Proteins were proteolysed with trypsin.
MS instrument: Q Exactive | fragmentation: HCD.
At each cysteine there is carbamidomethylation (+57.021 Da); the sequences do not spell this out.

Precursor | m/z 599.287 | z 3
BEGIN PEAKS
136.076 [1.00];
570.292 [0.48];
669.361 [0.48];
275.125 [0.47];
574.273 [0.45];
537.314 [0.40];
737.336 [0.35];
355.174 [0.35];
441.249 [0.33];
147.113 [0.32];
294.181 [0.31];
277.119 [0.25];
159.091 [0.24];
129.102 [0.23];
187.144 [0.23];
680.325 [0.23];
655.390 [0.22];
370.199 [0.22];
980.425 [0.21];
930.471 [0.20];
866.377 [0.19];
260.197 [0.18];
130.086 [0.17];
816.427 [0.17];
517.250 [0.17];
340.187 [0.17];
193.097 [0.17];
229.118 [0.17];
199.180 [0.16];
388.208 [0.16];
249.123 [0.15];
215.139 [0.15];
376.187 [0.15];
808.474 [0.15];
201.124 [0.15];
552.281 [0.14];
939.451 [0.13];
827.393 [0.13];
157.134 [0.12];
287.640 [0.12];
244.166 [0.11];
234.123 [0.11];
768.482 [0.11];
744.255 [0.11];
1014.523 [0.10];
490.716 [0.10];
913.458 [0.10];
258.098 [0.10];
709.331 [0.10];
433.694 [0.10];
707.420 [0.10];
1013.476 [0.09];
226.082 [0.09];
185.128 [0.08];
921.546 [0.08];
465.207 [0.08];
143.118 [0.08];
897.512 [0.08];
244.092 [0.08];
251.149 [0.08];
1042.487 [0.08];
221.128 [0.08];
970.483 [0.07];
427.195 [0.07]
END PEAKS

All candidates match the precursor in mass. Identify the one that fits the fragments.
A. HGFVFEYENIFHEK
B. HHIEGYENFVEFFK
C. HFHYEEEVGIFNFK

It's B: HHIEGYENFVEFFK.

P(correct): 0.99
Annotation:
- y1-H2O, 129.102
- y1-NH3, 130.086
- imm(Y), 136.076
- y1, 147.113
- int. VE-CO, 201.124
- y3++, 221.128
- int. EN-H2O, 226.082
- int. VE, 229.118
- int. EN, 244.092
- int. EF-CO, 249.123
- int. HI, 251.149
- b2, 275.125
- int. EF, 277.119
- b5++, 287.640
- y2, 294.181
- b3-H2O, 370.199
- int. FVE, 376.187
- b3, 388.208
- b7++, 433.694
- y3, 441.249
- b8++, 490.716
- b4, 517.250
- y4-H2O, 552.281
- y4, 570.292
- b5, 574.273
- y5, 669.361
- b6, 737.336
- y6, 816.427
- b7, 866.377
- y7, 930.471
- b8, 980.425
- y8-NH3, 1042.487